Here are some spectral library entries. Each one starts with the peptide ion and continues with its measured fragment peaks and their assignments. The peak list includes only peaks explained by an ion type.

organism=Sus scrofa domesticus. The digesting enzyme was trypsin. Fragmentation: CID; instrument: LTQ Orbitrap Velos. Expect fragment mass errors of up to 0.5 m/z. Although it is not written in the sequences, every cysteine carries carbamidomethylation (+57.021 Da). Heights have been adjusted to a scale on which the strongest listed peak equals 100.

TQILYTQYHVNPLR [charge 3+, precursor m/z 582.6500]
```
    230.16/46 (b2)
    343.22/11 (b3)
    456.31/8 (b4)
    499.40/15 (y4)
    500.36/5 (y4+i)
    598.45/8 (y5)
    646.02/40 (y10^2)
    702.35/40 (y11^2)
    735.50/5 (y6)
    759.12/100 (y12^2)
    898.64/6 (y7)
```
Probability: 0.99

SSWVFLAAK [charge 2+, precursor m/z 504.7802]
```
    159.16/32 (immonium W)
    175.15/34 (b2)
    218.34/19 (y2)
    289.26/42 (y3)
    343.33/34 (b3-H2O)
    361.31/12 (b3)
    417.92/79 (y7^2)
    460.41/21 (b4)
    549.38/100 (y5)
    550.44/44 (y5+i)
    648.48/71 (y6)
    720.62/7 (b6)
    791.43/4 (b7)
    834.66/68 (y7)
    862.61/22 (b8)
```
Probability: 0.99

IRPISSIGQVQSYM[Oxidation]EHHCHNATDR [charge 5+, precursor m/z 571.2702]
```
    270.15/8 (b2)
    412.84/9 (b8^2)
    476.97/19 (b9^2)
    480.35/3 (b4)
    526.34/16 (b10^2)
    595.49/48 (y14-H2O^3)
    636.38/15 (b6-H2O)
    637.58/4 (b6-H2O+i)
    654.51/22 (b6)
    655.54/3 (b6+i)
    677.38/10 (y16^3)
    696.24/100 (y17^3)
    767.61/14 (b7)
    768.63/9 (b7+i)
    824.64/11 (b8)
    952.78/7 (b9)
```
Probability: 0.98

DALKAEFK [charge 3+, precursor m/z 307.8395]
```
    129.14/8 (y1-H2O)
    147.21/2 (y1)
    159.06/34 (a2)
    187.02/19 (b2)
    247.88/2 (y4^2)
    311.84/7 (y5^2)
    368.41/100 (y6^2)
    403.64/10 (y7^2)
    494.35/5 (y4)
```
Probability: 0.99